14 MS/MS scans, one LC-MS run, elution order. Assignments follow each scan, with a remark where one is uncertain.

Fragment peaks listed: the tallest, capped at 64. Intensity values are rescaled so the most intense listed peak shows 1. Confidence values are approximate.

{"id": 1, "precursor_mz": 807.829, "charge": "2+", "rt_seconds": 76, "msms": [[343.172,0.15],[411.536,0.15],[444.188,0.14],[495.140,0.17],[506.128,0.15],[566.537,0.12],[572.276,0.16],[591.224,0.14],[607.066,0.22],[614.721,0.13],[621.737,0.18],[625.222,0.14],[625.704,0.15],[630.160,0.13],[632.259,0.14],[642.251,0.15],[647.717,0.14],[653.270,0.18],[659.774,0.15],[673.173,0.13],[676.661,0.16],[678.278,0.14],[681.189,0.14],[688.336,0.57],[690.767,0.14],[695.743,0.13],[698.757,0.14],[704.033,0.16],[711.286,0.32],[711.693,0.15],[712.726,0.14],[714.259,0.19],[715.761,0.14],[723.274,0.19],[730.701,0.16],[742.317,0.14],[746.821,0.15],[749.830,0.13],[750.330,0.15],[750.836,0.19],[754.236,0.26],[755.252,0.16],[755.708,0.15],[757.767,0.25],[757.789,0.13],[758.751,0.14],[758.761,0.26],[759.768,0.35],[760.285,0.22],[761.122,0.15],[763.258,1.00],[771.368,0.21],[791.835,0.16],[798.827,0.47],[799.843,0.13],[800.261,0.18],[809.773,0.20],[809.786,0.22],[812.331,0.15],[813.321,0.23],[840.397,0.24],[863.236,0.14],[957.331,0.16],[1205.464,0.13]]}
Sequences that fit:
1) QNSNSQST(ph)PGSSGQR, probability 0.50
2) QNSNSQS(ph)TPGSSGQR, probability 0.05
Localization is not certain.
Neutral mass: 1613.643 Da
Interpreted peaks (best match): 688.336 y7; 798.827 precursor-H2O++; 771.368 y8-H3PO4; 642.251 b6-NH3; 343.172 y3-NH3; 678.278 y13-NH3++; 444.188 b4

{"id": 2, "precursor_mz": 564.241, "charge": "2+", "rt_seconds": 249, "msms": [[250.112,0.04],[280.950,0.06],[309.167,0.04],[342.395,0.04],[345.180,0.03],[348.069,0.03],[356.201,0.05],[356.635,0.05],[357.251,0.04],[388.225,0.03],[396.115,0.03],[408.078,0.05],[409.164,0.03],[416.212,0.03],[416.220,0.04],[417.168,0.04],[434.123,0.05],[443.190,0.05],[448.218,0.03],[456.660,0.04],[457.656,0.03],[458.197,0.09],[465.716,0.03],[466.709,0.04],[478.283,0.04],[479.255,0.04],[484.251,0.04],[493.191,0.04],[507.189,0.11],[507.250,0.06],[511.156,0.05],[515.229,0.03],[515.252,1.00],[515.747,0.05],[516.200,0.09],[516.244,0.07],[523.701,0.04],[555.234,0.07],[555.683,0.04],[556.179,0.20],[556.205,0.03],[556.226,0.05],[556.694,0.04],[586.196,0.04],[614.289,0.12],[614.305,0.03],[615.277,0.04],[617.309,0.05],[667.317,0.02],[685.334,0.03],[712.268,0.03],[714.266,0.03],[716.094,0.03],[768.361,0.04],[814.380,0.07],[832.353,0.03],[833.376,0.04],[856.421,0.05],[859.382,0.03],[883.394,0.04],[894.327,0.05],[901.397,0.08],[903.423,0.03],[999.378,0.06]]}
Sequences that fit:
1) KSEAPS(ph)GESR, probability 0.90
2) KSEAPSGES(ph)R, probability 0.10
Localization is not certain.
Cleavages seen: 4 of 9 | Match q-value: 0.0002 | Neutral mass: 1126.467 Da
Interpreted peaks (best match): 515.252 precursor-H3PO4++; 614.289 y6-H3PO4; 901.397 y9-H3PO4; 555.234 precursor-H2O++; 814.380 y8-H3PO4; 999.378 y9; 894.327 y8-H2O; 356.635 y6++; 768.361 b8-H3PO4; 685.334 y7-H3PO4; 345.180 b3; 712.268 y6; 416.212 b4; 448.218 y4

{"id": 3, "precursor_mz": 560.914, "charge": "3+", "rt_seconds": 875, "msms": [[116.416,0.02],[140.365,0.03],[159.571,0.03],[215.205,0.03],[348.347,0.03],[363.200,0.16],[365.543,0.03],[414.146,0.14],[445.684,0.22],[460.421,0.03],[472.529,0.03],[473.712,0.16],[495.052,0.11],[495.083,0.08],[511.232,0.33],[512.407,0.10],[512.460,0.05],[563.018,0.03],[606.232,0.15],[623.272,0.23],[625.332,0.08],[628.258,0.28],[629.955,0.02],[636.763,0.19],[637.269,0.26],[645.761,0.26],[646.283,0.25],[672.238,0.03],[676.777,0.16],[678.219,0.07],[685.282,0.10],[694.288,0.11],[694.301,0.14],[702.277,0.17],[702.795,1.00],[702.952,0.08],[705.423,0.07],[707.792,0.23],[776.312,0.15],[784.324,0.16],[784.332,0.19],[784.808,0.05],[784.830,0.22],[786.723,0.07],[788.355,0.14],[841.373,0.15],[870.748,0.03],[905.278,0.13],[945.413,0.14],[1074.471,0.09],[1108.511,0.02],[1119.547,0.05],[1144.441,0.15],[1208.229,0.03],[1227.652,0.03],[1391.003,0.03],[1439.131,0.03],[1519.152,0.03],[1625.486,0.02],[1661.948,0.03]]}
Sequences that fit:
1) LYNSEESRPY(ph)TNK, probability 0.99
Cleavages seen: 6 of 12 | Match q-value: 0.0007 | Neutral mass: 1679.720 Da
Interpreted peaks: 702.795 y11++; 637.269 y10-NH3++; 645.761 y10++; 784.830 y12++ isotope; 636.763 y10-H2O++; 702.277 y5; 363.200 a3; 784.324 y12++; 841.373 y6-NH3; 945.413 y7; 694.288 y11-NH3++; 1074.471 y8

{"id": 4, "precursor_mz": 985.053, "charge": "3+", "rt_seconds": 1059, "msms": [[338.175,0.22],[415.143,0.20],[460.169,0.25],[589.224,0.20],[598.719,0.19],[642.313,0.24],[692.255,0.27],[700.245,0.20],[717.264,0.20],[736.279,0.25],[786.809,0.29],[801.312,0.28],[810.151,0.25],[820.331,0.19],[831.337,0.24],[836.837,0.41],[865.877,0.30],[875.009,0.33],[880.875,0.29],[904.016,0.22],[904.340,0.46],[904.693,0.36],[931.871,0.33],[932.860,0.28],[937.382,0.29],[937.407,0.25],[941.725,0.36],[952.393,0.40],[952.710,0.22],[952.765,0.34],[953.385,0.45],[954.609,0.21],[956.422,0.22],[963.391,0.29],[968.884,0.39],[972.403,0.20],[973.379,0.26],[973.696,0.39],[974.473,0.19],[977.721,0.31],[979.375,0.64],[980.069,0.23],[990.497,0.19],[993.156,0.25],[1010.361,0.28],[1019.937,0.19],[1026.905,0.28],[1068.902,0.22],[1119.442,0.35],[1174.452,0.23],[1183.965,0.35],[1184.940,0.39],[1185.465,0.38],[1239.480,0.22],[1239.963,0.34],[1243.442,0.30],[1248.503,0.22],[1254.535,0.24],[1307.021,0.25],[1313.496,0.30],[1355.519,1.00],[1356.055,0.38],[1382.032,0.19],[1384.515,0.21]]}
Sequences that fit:
1) DQSEQETSDADQHVTSNASDS(ph)ESSYR, probability 0.25
2) DQSEQETSDADQHVTSNASDSESSY(ph)R, probability 0.25
3) DQSEQETSDADQHVTSNAS(ph)DSESSYR, probability 0.15
4) DQSEQETSDADQHVTSNASDSES(ph)SYR, probability 0.10
Localization is not certain.
Neutral mass: 2952.137 Da
Interpreted peaks (best match): 1355.519 y24++; 979.375 precursor-NH3+++; 952.393 precursor-H3PO4+++; 875.009 y23+++; 931.871 y16++; 963.391 b18-H2O++; 1010.361 y8; 801.312 y14-H2O++; 692.255 y12++; 736.279 b13++; 460.169 b4; 1174.452 y21-H2O++; 904.016 y24+++; 972.403 b18++; 717.264 b6; 700.245 b6-NH3

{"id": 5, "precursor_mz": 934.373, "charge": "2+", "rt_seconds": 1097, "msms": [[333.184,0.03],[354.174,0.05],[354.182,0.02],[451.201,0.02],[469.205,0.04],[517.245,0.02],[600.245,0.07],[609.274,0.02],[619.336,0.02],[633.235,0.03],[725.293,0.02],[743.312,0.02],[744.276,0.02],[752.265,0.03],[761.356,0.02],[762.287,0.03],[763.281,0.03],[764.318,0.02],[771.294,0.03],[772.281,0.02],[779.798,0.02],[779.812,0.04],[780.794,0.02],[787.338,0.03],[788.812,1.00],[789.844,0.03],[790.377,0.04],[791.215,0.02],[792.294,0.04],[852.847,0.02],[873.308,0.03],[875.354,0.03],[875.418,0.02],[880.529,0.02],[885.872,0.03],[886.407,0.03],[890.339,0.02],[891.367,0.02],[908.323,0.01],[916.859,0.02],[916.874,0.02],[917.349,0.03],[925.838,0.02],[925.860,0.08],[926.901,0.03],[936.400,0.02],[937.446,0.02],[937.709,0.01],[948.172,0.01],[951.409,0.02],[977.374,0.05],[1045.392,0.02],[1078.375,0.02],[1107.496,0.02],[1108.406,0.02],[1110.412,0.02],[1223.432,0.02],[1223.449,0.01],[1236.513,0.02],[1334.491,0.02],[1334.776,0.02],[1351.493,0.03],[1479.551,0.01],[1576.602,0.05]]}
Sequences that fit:
1) YQPQQDMSQEGY(ph)GTR, probability 0.99
Cleavages seen: 11 of 14 | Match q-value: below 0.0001 | Neutral mass: 1866.731 Da
Interpreted peaks: 788.812 y13++; 925.860 precursor-NH3++; 600.245 internal PQQDM; 977.374 y8; 1576.602 y13; 354.174 internal QPQ; 469.205 internal PQQD; 762.287 y6; 333.184 y3; 873.308 y7-NH3; 1351.493 y11; 633.235 y5; 1108.406 y9; 1334.491 y11-NH3; 779.798 y13-H2O++; 852.847 y14++; 890.339 y7; 743.312 b6-NH3; 1223.432 y10; 744.276 y6-H2O; 517.245 b4; 891.367 b7; 1479.551 y12

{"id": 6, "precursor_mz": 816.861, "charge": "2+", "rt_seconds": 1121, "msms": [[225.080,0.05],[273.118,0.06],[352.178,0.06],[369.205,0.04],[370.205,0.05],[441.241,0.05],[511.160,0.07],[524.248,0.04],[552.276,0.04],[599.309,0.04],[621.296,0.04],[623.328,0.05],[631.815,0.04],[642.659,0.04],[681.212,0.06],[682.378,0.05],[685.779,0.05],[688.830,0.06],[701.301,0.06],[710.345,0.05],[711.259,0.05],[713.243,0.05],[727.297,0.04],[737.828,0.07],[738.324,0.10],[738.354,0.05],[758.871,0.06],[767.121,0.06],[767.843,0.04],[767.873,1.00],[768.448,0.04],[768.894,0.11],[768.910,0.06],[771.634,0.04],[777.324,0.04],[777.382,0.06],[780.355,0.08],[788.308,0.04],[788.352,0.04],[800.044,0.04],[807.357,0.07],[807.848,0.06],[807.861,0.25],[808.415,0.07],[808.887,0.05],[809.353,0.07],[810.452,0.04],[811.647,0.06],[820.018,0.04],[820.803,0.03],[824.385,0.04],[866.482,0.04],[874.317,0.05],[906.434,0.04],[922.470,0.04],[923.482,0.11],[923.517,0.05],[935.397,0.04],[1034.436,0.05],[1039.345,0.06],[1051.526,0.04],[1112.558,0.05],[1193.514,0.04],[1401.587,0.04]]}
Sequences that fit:
1) GTGGAS(ph)AEGGPTGLAHGR, probability 0.95
Cleavages seen: 8 of 17 | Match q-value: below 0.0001 | Neutral mass: 1631.707 Da
Interpreted peaks: 767.873 precursor-H3PO4++; 738.324 y16++ isotope; 511.160 b6; 737.828 y16++; 701.301 b16++; 273.118 b4; 688.830 y16-H3PO4++; 352.178 y3-NH3; 807.848 precursor-H2O++; 631.815 y14-H3PO4++; 727.297 b10-H3PO4; 1401.587 b16; 922.470 y10; 1051.526 y11; 369.205 y3; 788.352 y17++

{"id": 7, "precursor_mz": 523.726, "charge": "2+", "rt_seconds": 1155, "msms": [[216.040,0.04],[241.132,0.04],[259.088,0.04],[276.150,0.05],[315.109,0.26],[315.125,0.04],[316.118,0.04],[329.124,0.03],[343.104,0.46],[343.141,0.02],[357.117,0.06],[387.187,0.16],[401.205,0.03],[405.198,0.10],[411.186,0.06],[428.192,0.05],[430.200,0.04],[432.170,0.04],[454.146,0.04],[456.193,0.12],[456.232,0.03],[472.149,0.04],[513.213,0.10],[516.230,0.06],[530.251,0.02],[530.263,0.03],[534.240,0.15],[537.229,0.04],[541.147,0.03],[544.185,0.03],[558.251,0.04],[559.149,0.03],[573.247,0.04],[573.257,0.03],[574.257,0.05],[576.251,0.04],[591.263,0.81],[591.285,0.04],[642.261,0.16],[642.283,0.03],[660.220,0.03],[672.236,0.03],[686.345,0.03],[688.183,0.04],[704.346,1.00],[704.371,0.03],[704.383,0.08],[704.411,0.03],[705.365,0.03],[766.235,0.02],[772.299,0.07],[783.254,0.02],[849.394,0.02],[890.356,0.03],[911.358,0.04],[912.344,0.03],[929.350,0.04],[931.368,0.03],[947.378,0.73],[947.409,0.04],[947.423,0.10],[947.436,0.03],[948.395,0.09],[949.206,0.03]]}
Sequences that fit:
1) VY(ph)IGEEEK, probability 0.99
Cleavages seen: 5 of 7 | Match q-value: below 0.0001 | Neutral mass: 1045.437 Da
Interpreted peaks: 704.346 y6; 591.263 y5; 947.378 y7; 343.104 b2; 315.109 a2; 642.261 b5; 387.187 y3-H2O; 534.240 y4; 456.193 b3; 513.213 b4; 405.198 y3; 516.230 y4-H2O; 428.192 a3; 573.247 y5-H2O; 686.345 y6-H2O

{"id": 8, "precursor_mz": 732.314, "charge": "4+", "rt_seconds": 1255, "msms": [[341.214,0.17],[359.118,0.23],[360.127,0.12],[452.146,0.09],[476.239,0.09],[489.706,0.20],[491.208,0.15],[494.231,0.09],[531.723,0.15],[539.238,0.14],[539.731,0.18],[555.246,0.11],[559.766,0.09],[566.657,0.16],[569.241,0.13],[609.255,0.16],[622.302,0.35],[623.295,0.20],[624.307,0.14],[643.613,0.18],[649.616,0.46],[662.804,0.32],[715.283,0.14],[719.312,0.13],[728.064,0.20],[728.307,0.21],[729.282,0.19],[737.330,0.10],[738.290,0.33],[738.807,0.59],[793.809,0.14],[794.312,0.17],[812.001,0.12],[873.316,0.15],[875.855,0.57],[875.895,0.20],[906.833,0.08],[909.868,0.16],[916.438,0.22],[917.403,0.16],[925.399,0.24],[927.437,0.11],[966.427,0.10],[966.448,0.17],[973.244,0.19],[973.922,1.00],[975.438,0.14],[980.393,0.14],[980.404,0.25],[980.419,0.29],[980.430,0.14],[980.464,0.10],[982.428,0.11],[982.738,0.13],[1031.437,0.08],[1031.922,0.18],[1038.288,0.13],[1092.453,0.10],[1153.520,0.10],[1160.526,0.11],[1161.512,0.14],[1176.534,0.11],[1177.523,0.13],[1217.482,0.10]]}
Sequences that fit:
1) HQEVQDQDPVFQGSDSSGY(ph)QSDHKK, probability 0.75
2) HQEVQDQDPVFQGSDSSGYQS(ph)DHKK, probability 0.05
Localization is not certain.
Neutral mass: 2925.227 Da
Interpreted peaks (best match): 973.922 y17++; 875.855 y15++; 649.616 y17+++; 622.302 b5; 738.290 y13++; 980.404 b8; 925.399 y16++; 728.064 precursor-NH3++++; 729.282 y13-H2O++; 794.312 y14-NH3++ isotope; 539.238 b9++; 793.809 y14-NH3++; 719.312 b6-H2O; 1176.534 b10; 737.330 b6; 494.231 b4; 1031.437 y18++

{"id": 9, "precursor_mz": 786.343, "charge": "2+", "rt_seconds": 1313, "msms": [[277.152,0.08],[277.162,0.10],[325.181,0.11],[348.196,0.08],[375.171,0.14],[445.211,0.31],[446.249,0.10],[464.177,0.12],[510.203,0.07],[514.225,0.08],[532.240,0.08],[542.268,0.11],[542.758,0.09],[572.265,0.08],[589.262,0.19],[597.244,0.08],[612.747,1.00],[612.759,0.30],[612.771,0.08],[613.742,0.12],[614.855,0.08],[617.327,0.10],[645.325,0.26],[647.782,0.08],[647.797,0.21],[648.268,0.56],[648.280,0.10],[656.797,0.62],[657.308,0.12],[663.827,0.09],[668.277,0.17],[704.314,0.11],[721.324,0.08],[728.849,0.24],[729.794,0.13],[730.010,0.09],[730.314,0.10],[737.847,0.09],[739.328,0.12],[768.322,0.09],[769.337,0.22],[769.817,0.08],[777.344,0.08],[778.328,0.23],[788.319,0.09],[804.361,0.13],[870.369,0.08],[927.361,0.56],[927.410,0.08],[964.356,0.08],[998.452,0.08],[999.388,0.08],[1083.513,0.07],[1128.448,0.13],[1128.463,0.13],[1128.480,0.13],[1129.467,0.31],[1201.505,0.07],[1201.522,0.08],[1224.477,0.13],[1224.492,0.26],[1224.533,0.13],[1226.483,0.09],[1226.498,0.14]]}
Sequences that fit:
1) IYAPEAPY(ph)TSHDK, probability 0.90
Cleavages seen: 4 of 12 | Neutral mass: 1570.671 Da
Interpreted peaks: 612.747 y10++; 648.268 y11++; 927.361 y7; 645.325 b6; 1224.492 y10; 729.794 y12++; 464.177 y7++; 617.327 a6; 348.196 b3; 277.152 b2; 777.344 precursor-H2O++

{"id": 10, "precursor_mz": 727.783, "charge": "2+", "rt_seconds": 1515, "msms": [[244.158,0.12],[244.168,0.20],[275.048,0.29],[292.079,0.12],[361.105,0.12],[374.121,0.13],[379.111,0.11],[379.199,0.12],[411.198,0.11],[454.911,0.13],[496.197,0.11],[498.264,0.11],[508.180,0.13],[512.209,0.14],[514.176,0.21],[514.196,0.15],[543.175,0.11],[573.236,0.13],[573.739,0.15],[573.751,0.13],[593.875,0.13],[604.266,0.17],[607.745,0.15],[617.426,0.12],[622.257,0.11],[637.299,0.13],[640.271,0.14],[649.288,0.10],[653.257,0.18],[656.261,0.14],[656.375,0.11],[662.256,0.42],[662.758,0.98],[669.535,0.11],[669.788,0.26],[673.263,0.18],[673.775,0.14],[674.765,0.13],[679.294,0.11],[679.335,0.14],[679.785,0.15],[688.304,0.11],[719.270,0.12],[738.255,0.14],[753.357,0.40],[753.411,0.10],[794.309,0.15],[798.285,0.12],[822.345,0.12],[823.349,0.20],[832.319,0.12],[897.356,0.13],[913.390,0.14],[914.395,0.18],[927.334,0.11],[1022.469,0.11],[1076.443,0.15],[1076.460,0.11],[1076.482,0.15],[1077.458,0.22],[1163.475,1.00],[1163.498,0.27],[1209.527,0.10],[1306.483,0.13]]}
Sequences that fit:
1) MC(cam)SYC(cam)LQTS(ph)PK, probability 0.95
Cleavages seen: 8 of 10 | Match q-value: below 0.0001 | Neutral mass: 1453.551 Da
Interpreted peaks: 1163.475 y9; 662.256 y10++; 753.357 y6; 244.168 y2; 653.257 y10-H2O++; 573.739 y9-NH3++; 1076.443 y8; 913.390 y7; 512.209 y4; 640.271 y5; 1306.483 y10-NH3; 573.236 y9-H2O++; 719.270 precursor-NH3++; 292.079 b2; 361.105 b3-H2O; 379.111 b3; 622.257 y5-H2O

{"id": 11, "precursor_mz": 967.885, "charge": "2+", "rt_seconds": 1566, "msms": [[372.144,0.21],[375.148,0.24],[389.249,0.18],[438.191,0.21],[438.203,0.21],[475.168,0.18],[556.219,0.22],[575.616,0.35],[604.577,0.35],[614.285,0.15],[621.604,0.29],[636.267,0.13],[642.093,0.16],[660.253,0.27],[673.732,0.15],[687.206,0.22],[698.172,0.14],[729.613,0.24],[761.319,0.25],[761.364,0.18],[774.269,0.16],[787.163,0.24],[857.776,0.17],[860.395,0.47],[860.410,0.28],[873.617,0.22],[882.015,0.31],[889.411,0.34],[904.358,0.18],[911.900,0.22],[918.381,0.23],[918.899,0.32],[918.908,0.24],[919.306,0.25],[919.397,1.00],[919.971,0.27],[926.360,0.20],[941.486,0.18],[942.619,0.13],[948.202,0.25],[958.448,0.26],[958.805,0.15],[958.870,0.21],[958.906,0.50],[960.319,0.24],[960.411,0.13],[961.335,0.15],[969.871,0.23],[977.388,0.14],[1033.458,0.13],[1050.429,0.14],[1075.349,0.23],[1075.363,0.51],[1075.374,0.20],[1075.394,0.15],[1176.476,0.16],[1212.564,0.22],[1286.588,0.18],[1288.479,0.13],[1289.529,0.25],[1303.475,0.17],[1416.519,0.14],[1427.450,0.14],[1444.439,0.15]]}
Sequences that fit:
1) AGSISSEEVDGS(ph)QGNMMR, probability 0.60
Neutral mass: 1933.755 Da
Interpreted peaks: 860.395 b9; 918.899 precursor-H3PO4++; 761.319 b8; 958.870 precursor-H2O++; 1075.374 y9; 1303.475 y11; 614.285 b7-H2O; 977.388 y9-H3PO4

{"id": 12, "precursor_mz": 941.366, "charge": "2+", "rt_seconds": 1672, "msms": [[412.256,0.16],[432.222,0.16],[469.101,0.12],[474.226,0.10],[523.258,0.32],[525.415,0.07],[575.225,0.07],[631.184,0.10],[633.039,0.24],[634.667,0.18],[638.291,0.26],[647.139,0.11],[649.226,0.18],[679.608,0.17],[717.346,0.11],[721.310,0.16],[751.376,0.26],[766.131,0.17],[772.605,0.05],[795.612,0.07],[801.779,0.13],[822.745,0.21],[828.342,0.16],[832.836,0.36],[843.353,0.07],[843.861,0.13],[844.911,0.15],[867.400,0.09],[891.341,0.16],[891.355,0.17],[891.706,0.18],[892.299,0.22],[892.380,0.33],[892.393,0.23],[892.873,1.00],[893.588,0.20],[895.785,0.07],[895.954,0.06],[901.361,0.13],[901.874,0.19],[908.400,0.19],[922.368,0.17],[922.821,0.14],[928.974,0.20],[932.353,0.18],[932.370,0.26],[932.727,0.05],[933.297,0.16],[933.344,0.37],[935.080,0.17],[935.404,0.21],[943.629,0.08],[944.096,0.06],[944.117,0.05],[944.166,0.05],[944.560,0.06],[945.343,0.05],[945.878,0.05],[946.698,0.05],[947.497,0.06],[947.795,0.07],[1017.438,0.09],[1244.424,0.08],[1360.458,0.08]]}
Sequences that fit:
1) FESS(ph)Y(ph)RNSLDSFGGR, probability 0.15
2) FESSY(ph)RNS(ph)LDSFGGR, probability 0.15
3) FES(ph)SY(ph)RNSLDSFGGR, probability 0.15
4) FESS(ph)YRNS(ph)LDSFGGR, probability 0.05
Localization is not certain.
Neutral mass: 1880.717 Da
Interpreted peaks (best match): 892.380 precursor-H3PO4++; 523.258 y5; 751.376 y7; 638.291 y6; 935.404 y9-NH3; 932.353 precursor-H2O++; 1244.424 b9

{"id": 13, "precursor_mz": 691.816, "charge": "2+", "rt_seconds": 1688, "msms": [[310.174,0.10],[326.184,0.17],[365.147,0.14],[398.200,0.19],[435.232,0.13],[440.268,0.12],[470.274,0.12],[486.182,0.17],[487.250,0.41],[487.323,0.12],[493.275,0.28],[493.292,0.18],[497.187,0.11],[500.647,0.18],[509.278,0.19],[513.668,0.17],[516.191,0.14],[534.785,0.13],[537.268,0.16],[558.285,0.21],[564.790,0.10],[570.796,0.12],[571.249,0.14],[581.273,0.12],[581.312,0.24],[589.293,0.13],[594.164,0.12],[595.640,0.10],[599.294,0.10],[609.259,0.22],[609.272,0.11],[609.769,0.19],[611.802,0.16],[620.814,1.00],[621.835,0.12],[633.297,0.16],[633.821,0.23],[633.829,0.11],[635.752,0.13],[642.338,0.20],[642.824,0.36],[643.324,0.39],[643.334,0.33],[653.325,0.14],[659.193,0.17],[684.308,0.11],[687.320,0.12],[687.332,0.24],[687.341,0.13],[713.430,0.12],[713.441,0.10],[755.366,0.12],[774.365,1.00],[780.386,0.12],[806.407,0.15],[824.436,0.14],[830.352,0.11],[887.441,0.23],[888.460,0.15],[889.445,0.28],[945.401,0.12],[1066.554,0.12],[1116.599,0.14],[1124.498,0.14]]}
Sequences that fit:
1) TS(ph)GGLLSEAPNEK, probability 0.50
2) T(ph)SGGLLSEAPNEK, probability 0.40
Localization is not certain.
Neutral mass: 1381.617 Da
Interpreted peaks (best match): 774.365 y7; 487.250 y4; 643.324 precursor-H3PO4++ isotope; 642.824 precursor-H3PO4++; 687.332 y6; 887.441 y8; 609.259 b6; 558.285 y5; 398.200 b5-H3PO4

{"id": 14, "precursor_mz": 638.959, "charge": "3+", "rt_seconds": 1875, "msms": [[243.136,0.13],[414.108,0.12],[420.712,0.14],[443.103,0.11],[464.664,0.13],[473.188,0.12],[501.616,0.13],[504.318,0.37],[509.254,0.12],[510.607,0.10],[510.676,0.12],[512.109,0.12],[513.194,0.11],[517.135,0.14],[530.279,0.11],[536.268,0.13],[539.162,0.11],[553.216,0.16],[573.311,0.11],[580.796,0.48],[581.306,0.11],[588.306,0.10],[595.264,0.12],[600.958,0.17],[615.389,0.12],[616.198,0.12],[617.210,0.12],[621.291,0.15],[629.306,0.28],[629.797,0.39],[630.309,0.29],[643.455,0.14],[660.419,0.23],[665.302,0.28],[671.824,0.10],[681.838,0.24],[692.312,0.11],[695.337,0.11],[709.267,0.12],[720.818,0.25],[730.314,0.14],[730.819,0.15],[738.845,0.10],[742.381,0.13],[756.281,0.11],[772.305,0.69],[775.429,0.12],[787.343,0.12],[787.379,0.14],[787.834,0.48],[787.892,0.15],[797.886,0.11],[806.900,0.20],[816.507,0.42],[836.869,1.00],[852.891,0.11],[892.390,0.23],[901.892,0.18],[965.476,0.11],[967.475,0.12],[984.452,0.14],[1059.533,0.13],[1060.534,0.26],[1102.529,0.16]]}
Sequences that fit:
1) IEVDEGFC(cam)S(ph)PKPSEIK, probability 0.60
2) IEVDEGFC(cam)SPKPS(ph)EIK, probability 0.30
Localization is not certain.
Neutral mass: 1913.855 Da
Interpreted peaks (best match): 836.869 y14++; 665.302 y11++; 720.818 y12-H2O++; 892.390 y15-H2O++; 787.892 y14-H3PO4++; 243.136 b2; 787.343 y13++; 965.476 y8

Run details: The biological material was derived from Homo sapiens. The sample: strain: HEK293T; material: cell lysate; extract: TiO2 phosphopeptide enrichment. Cleavage enzyme: trypsin.